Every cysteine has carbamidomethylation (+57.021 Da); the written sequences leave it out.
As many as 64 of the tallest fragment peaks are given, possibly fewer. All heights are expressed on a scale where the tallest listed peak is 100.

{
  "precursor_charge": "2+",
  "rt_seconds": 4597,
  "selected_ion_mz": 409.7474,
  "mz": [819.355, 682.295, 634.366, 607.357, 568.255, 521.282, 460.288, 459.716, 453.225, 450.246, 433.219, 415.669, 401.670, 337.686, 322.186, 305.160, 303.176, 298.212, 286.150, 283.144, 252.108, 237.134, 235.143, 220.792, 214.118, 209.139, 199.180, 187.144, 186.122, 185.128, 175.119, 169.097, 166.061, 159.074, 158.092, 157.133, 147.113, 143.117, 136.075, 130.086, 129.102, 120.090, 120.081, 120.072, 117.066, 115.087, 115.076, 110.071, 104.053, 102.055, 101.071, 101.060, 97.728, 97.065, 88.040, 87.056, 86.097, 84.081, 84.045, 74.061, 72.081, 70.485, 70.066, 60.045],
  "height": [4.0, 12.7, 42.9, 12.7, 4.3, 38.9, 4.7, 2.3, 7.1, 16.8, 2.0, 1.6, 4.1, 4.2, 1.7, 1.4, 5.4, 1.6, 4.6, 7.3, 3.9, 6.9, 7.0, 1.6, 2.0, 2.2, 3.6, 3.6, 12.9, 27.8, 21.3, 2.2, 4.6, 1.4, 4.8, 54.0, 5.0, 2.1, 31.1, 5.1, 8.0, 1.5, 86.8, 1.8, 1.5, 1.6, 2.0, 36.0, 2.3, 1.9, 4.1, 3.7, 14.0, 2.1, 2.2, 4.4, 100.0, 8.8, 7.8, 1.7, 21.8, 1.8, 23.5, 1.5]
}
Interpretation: ALLAFQR
Estimated confidence: secure, 99%
PTMs: none; Molecular formula: C38H63N11O9; Precursor mass error: -0.9 ppm; Intensity explained: 58%; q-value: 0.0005; Protein match: Tetratricopeptide repeat protein 7B (Ttc7b, E9Q6P5); Species: Mus musculus; Order not shown by the fragments: A1-L2
Fragment matches: immonium Q-NH3 = 84.05, immonium L/I = 86.10, immonium Q = 101.07, immonium F = 120.08, a2 = 157.13, y1-NH3 = 158.09, y1 = 175.12, b2 = 185.13, y2-NH3 = 286.15, b3 = 298.21, y2 = 303.18, y3-NH3 = 433.22, y3 = 450.25, y4 = 521.28, y5 = 634.37
Probably mixed in: FYVHNDMFR [z=3] - y2 = 322.19, y3 = 453.23, y4 = 568.26, y5 = 682.30, y6 = 819.36

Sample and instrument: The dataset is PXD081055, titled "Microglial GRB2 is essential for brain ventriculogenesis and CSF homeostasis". Taxon: Mus musculus. Sample conditions: material: whole brain; genotype: microglia-specific Grb2 knockout (Cx3cr1-Cre Grb2 fl/fl); health: hydrocephalus. Proteins were proteolysed with trypsin. Instrument and fragmentation method: Q Exactive Plus, HCD.